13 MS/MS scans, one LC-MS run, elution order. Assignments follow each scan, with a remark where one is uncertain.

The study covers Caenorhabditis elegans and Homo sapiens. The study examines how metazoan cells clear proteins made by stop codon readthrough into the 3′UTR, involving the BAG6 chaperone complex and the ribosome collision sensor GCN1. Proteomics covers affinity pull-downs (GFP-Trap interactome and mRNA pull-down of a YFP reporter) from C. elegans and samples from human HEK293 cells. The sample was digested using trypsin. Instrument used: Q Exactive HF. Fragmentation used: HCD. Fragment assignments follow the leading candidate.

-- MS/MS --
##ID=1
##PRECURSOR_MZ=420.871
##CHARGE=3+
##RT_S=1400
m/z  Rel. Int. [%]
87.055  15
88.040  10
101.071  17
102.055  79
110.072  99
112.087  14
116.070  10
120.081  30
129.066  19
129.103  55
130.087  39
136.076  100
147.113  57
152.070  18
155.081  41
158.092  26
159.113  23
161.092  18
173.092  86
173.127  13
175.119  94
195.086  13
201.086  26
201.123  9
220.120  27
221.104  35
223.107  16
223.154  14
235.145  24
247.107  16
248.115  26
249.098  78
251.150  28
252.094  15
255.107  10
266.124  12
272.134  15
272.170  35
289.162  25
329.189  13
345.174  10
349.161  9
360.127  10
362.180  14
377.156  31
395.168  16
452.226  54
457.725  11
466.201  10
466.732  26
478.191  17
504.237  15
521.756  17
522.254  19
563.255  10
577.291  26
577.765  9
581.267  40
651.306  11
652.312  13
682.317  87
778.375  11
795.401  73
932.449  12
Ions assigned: 175.119 (y1+ +R), 289.162 (y2+ +N), 452.226 (y3+ +Y), 581.267 (y4+ +E), 682.317 (y5+ +T), 795.401 (y6+ +L), 932.449 (y7+ +H), 466.732 (y7++), 201.086 (b2+ +AE), 466.201 (b4+ +QH), 158.092 (y1-NH3+), 272.134 (y2-NH3+), 563.255 (y4-H2O+), 778.375 (y6-NH3+), 457.725 (y7-H2O++), 521.756 (y8-H2O++), 522.254 (y8-NH3++), 173.092 (a2+), 223.154 (int HL-CO), 251.150 (int HL), 266.124 (int QH), 377.156 (int EQH-H2O), 395.168 (int EQH), 87.055 (imm N), 101.071 (imm Q), 102.055 (imm E), 110.072 (imm H), 112.087 (imm R-NH3), 136.076 (imm Y)
Sequence: AEQHLTEYNR
Probability correct: 99%

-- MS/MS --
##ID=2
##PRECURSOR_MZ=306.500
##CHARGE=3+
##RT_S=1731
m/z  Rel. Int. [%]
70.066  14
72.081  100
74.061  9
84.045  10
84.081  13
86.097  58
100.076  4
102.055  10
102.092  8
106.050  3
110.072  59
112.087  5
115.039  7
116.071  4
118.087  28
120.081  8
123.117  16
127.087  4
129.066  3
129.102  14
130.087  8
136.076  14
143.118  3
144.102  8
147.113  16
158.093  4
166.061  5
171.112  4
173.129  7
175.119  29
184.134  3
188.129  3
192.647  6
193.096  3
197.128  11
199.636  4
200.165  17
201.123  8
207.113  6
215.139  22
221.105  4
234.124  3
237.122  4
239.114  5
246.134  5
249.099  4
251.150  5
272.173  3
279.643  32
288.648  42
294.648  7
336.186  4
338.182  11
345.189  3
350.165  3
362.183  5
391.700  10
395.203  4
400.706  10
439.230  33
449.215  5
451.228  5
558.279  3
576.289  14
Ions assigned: 175.119 (y1+ +R), 338.182 (y2+ +Y), 439.230 (y3+ +T), 576.289 (y4+ +H), 288.648 (y4++), 345.189 (y5++ +L), 158.093 (y1-NH3+), 558.279 (y4-H2O+), 279.643 (y4-H2O++), 336.186 (y5-H2O++), 400.706 (y6-H2O++), 201.123 (a2+), 221.105 (int HT-H2O), 239.114 (int HT), 251.150 (int LH), 72.081 (imm V), 74.061 (imm T), 84.045 (imm E-H2O), 86.097 (imm L/I), 102.055 (imm E), 110.072 (imm H), 112.087 (imm R-NH3), 136.076 (imm Y)
Sequence: VELHTYR
Probability correct: 99%

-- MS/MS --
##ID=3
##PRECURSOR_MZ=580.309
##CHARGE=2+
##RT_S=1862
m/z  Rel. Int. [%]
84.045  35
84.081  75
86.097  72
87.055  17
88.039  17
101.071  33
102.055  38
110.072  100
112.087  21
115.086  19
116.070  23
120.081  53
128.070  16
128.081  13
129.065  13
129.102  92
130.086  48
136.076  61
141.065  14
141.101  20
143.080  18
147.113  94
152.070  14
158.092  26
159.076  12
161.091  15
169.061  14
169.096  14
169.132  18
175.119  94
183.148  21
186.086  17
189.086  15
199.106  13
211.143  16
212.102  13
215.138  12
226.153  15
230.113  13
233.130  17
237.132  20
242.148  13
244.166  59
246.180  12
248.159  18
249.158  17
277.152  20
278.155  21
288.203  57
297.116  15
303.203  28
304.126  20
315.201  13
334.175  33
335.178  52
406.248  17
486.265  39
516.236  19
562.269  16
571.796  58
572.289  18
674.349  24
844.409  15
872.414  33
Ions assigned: 175.119 (y1+ +R), 288.203 (y2+ +L), 674.349 (y5+ +QEE), 486.265 (b4+), 872.414 (b7+ +QEE), 158.092 (y1-NH3+), 571.796 (precursor-NH3++), 84.045 (imm E-H2O), 86.097 (imm L/I), 88.039 (imm D), 101.071 (imm Q), 102.055 (imm E), 112.087 (imm R-NH3)
Sequence: RLTDQEELR
Probability correct: 90%

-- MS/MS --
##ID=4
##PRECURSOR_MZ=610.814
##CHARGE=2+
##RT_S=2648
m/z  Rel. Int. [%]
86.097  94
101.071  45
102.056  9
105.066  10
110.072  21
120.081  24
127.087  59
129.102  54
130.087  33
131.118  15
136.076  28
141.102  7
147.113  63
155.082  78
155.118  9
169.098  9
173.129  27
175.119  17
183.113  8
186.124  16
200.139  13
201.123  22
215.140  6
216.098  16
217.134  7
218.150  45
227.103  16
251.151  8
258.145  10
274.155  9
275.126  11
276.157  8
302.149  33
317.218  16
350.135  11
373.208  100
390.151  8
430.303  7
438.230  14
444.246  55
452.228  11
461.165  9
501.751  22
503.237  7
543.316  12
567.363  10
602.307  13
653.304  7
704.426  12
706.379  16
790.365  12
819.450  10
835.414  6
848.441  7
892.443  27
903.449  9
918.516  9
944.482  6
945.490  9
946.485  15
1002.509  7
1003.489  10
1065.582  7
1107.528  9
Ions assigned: 147.113 (y1+ +K), 276.157 (y2+ +E), 373.208 (y3+ +P), 444.246 (y4+ +A), 543.316 (y5+ +V), 706.379 (y6+ +Y), 835.414 (y7+ +E), 892.443 (y8+ +G), 1107.528 (y10+ +SQ), 201.123 (b2+ +LS), 129.102 (y1-H2O+), 130.087 (y1-NH3+), 258.145 (y2-H2O+), 501.751 (y9-H2O++), 183.113 (b2-H2O+), 173.129 (a2+), 141.102 (int AP-CO), 169.098 (int AP), 216.098 (int SQ), 227.103 (int PE), 350.135 (int GEY), 86.097 (imm L/I), 101.071 (imm Q), 102.056 (imm E), 136.076 (imm Y)
Sequence: LSQGEYVAPEK
Probability correct: 99%

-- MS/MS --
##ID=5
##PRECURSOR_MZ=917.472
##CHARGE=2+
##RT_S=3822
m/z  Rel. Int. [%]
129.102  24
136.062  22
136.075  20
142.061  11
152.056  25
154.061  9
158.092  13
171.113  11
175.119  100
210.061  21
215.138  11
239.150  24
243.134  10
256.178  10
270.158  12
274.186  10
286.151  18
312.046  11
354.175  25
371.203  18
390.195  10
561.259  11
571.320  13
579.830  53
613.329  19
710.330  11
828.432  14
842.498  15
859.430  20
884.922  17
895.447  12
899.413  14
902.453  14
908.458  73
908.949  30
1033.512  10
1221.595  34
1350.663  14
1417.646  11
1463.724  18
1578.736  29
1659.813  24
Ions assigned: 175.119 (y1+ +R), 1033.512 (y10+), 1221.595 (y12+ +TS), 1350.663 (y13+ +E), 1463.724 (y14+ +L), 1578.736 (y15+ +D), 256.178 (b2+ +VR), 371.203 (b3+ +D), 613.329 (b5+ +LE), 1659.813 (b16+), 158.092 (y1-NH3+), 286.151 (y2-H2O+), 859.430 (y16-NH3++), 239.150 (b2-NH3+), 354.175 (b3-NH3+), 908.458 (precursor-H2O++), 908.949 (precursor-NH3++), 215.138 (int LE-CO), 243.134 (int LE)
Sequence: VRDLETSSSGNASLIER
Probability correct: 90%

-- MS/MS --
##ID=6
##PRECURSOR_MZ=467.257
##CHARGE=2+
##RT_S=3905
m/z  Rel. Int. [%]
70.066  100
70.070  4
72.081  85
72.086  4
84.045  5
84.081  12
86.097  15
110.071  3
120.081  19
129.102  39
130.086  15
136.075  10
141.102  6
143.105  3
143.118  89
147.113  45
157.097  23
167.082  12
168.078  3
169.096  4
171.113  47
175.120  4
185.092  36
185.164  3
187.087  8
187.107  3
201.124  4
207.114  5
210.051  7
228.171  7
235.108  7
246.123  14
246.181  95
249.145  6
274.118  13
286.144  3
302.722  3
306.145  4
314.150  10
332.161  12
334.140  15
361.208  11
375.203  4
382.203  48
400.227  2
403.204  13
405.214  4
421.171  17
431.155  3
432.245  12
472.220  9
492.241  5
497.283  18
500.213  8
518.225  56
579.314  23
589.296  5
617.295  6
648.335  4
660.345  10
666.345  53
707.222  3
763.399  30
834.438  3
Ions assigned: 147.113 (y1+ +K), 246.181 (y2+ +V), 361.208 (y3+ +D), 432.245 (y4+ +A), 579.314 (y5+ +F), 666.345 (y6+ +S), 763.399 (y7+ +P), 382.203 (y7++), 834.438 (y8+ +A), 171.113 (b2+ +VA), 129.102 (y1-H2O+), 130.086 (y1-NH3+), 228.171 (y2-H2O+), 648.335 (y6-H2O+), 143.118 (a2+), 141.102 (int AP-CO), 157.097 (int PS-CO), 167.082 (int PS-H2O), 169.096 (int AP), 185.092 (int PS), 207.114 (int SF-CO), 235.108 (int SF), 306.145 (int SFA), 314.150 (int PSF-H2O), 332.161 (int PSF), 334.140 (int FAD), 421.171 (int SFAD), 518.225 (int PSFAD), 617.295 (int PSFADV), 70.066 (imm P), 72.081 (imm V), 84.081 (imm K-NH3), 120.081 (imm F)
Sequence: VAPSFADVK
Probability correct: 99%

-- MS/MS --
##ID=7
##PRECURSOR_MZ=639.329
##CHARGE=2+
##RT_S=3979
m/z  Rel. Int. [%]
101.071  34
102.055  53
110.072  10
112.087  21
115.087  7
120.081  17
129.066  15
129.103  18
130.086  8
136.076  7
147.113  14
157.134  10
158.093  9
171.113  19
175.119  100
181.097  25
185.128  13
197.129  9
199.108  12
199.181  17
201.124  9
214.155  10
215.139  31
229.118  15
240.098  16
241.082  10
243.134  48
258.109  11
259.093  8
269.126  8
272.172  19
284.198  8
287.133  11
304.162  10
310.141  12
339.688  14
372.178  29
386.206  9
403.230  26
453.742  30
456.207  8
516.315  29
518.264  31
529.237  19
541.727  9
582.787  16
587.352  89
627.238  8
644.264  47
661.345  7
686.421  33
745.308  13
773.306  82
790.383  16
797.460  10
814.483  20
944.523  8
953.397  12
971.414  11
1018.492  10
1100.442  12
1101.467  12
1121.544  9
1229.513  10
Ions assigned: 175.119 (y1+ +R), 339.688 (y5++), 453.742 (y7++ +VE), 518.264 (y8++ +E), 582.787 (y9++ +E), 243.134 (b2+ +LE), 372.178 (b3+ +E), 158.093 (y1-NH3+), 661.345 (y5-NH3+), 790.383 (y6-NH3+), 1018.492 (y8-NH3+), 215.139 (a2+), 102.055 (imm E), 112.087 (imm R-NH3), 120.081 (imm F)
Sequence: LEEVEEAFRR
Probability correct: 99%
Further peaks fit a co-eluting peptide: REQDDEPTEQVAIVER (3+, m/z 638.65): 304.162 (y2+), 403.230 (y3+), 516.315 (y4+), 529.237 (b4+), 587.352 (y5+), 644.264 (b5+), 686.421 (y6+), 773.306 (b6+), 814.483 (y7+)

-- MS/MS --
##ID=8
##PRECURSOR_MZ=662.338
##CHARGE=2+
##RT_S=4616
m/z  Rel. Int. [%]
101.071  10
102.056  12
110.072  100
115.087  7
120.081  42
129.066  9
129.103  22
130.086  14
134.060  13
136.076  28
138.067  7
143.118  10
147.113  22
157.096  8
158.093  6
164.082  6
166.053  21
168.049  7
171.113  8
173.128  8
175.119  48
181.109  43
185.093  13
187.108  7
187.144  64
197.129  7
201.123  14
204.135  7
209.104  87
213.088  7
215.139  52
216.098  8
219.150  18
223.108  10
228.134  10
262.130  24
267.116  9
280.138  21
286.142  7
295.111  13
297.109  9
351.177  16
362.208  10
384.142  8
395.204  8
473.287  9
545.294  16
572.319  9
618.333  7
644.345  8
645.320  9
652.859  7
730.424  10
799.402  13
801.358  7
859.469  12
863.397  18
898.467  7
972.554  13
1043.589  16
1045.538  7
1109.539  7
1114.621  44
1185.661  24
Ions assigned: 147.113 (y1+ +K), 545.294 (y5+), 863.397 (y8+ +GNM[Oxidation]), 1109.539 (y10+ +FV), 215.139 (b2+ +TL), 362.208 (b3+ +F), 129.103 (y1-H2O+), 130.086 (y1-NH3+), 898.467 (y9-CH4SO+), 1045.538 (y10-CH4SO+), 197.129 (b2-H2O+), 187.144 (a2+), 120.081 (imm F)
Sequence: TLFVGNM[Oxidation]PSDVK
Probability correct: 90%
Further peaks fit a co-eluting peptide: HAAALELNISGAR (2+, m/z 661.86): 175.119 (y1+), 209.104 (b2+), 351.177 (b4+), 730.424 (y7+), 859.469 (y8+), 972.554 (y9+), 1043.589 (y10+), 1114.621 (y11+), 1185.661 (y12+)

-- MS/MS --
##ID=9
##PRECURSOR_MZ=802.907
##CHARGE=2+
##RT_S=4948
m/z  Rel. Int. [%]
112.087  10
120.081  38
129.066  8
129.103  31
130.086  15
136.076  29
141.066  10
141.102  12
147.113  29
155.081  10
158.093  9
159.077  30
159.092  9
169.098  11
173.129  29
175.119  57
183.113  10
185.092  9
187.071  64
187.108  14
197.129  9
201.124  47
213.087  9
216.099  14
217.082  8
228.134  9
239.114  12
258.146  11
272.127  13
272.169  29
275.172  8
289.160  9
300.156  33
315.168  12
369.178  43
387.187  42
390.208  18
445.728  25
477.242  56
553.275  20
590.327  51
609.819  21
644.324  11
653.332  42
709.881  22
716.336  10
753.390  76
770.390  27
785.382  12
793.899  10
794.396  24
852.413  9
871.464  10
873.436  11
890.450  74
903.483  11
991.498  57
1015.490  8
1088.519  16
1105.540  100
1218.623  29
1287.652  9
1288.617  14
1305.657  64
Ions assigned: 175.119 (y1+ +R), 289.160 (y2+ +N), 390.208 (y3+ +T), 477.242 (y4+ +S), 590.327 (y5+ +L), 753.390 (y6+ +Y), 890.450 (y7+ +H), 445.728 (y7++), 991.498 (y8+ +T), 1105.540 (y9+ +N), 553.275 (y9++), 1218.623 (y10+ +L), 609.819 (y10++), 1305.657 (y11+ +S), 653.332 (y11++), 187.071 (b2+ +GE), 300.156 (b3+ +I), 387.187 (b4+ +S), 1015.490 (b9+), 158.093 (y1-NH3+), 1088.519 (y9-NH3+), 1287.652 (y11-H2O+), 644.324 (y11-H2O++), 369.178 (b4-H2O+), 159.077 (a2+), 793.899 (precursor-H2O++), 794.396 (precursor-NH3++), 173.129 (int IS-CO), 183.113 (int IS-H2O), 201.124 (int IS), 216.099 (int NT), 228.134 (int LN), 239.114 (int TH), 315.168 (int SLN), 112.087 (imm R-NH3), 136.076 (imm Y)
Sequence: GEISLNTHYLSTNR
Probability correct: 99%

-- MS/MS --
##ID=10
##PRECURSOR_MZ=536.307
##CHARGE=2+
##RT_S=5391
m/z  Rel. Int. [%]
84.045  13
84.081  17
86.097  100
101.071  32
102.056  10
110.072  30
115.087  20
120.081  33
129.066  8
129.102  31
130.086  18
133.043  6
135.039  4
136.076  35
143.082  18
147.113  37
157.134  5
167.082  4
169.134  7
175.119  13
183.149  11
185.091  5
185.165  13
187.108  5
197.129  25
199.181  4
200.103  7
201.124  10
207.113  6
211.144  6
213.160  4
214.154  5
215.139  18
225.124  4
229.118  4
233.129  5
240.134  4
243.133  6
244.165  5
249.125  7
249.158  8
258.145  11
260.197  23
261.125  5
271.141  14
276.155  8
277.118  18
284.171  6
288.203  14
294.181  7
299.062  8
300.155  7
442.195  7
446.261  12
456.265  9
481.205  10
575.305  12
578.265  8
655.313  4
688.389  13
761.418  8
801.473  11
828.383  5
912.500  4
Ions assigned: 147.113 (y1+ +K), 276.155 (y2+ +E), 446.261 (y4+ +GL), 575.305 (y5+ +E), 688.389 (y6+ +L), 801.473 (y7+ +L), 143.082 (b2+ +AA), 271.141 (b3+ +Q), 129.102 (y1-H2O+), 130.086 (y1-NH3+), 258.145 (y2-H2O+), 912.500 (y8-NH3+), 456.265 (y8-H2O++), 115.087 (a2+), 300.155 (int LEG), 84.045 (imm E-H2O), 84.081 (imm K-NH3), 86.097 (imm L/I), 101.071 (imm Q), 102.056 (imm E)
Sequence: AAQLLEGLEK
Probability correct: 99%

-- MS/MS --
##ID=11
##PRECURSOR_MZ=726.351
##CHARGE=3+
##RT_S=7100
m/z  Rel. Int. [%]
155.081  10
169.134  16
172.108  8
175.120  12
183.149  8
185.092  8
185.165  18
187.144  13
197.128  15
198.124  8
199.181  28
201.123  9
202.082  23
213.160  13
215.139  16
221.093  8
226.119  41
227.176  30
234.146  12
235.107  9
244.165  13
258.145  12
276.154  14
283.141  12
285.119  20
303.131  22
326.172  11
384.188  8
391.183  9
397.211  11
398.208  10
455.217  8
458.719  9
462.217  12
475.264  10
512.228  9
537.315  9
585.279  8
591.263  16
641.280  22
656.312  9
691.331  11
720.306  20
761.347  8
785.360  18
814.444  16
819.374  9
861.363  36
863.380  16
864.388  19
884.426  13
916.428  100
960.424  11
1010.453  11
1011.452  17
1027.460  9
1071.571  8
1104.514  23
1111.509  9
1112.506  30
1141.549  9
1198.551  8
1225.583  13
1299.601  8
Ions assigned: 276.154 (y2+ +EK), 391.183 (y3+ +D), 462.217 (y4+ +A), 591.263 (y5+ +E), 720.306 (y6+ +E), 819.374 (y7+ +V), 916.428 (y8+ +P), 458.719 (y8++), 1141.549 (y10+ +PQ), 1198.551 (y11+ +G), 1299.601 (y12+ +T), 202.082 (b2+ +SN), 303.131 (b3+ +T), 258.145 (y2-H2O+), 1027.460 (y9-NH3+), 691.331 (y13-NH3++), 285.119 (b3-H2O+), 398.208 (b4-H2O+), 761.347 (b7-H2O+), 283.141 (int GPQ), 326.172 (int PVE), 384.188 (int TGPQ), 455.217 (int PVEE), 641.280 (int PVEEAD)
Sequence: SNTLESFVTGPQPVEEADEK
Probability correct: 99%

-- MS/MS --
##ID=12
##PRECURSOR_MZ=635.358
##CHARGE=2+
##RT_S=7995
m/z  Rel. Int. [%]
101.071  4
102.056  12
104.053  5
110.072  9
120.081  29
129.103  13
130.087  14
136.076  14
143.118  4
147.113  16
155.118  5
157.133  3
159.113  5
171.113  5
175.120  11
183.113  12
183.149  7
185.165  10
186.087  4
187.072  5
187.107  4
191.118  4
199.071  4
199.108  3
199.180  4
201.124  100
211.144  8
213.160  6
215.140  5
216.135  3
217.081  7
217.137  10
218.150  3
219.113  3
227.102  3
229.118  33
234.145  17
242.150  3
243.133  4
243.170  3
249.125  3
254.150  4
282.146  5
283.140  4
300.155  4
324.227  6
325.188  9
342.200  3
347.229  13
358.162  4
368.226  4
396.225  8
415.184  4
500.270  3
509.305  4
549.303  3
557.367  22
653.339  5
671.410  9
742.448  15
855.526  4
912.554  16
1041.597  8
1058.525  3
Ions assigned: 147.113 (y1+ +K), 234.145 (y2+ +S), 347.229 (y3+ +I), 557.367 (y5+ +PI), 671.410 (y6+ +N), 742.448 (y7+ +A), 855.526 (y8+ +L), 912.554 (y9+ +G), 1041.597 (y10+ +E), 229.118 (b2+ +DL), 358.162 (b3+ +E), 415.184 (b4+ +G), 129.103 (y1-H2O+), 130.087 (y1-NH3+), 216.135 (y2-H2O+), 201.124 (a2+), 143.118 (int GL-CO), 171.113 (int GL), 183.149 (int PI-CO), 186.087 (int AN), 187.072 (int EG), 211.144 (int PI), 215.140 (int LE-CO), 242.150 (int GLA), 243.133 (int LE), 282.146 (int LEG-H2O), 283.140 (int ANP), 300.155 (int LEG), 324.227 (int PII), 325.188 (int NPI), 396.225 (int LANP), 102.056 (imm E)
Sequence: DLEGLANPIISK
Probability correct: 99%

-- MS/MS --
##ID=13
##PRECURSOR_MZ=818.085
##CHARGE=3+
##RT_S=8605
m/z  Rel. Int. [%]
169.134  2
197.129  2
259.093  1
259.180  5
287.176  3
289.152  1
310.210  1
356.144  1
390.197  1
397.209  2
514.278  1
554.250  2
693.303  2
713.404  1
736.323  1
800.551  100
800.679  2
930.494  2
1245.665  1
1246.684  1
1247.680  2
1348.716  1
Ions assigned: 390.197 (y3+ +NEK), 693.303 (y6+ +SDT), 930.494 (b9+)
Sequence: FPDVASTIVPVLMEFLSDTNEK
Probability correct: 60%
Next best: something unlisted, 40%